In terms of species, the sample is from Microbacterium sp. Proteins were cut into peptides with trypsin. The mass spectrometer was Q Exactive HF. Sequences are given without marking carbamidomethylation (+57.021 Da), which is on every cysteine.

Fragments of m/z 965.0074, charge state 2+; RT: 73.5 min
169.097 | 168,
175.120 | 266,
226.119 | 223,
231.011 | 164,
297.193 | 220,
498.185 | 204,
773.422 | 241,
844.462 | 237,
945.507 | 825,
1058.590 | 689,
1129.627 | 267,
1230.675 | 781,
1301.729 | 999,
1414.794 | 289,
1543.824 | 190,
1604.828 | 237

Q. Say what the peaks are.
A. y1+ +R (175.12); y7+ (773.42); y8+ +A (844.46); y9+ +T (945.51); y10+ +L (1058.59); y11+ +A (1129.63); y12+ +T (1230.68); y14+ +LA (1414.79); y15+ +E (1543.82); b5-NH3+ (498.19)

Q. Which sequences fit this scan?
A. QAADELATALTASGQQVVR (prob. 0.99)

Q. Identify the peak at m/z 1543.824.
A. The annotation at m/z 1543.824 is y15+, which stands for the last 15 residues (ELATALTASGQQVVR), charge 1+.

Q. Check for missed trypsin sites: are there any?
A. Zero.

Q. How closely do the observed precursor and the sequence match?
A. The calculated value is m/z 965.0054, and the resulting error is +2.0 ppm.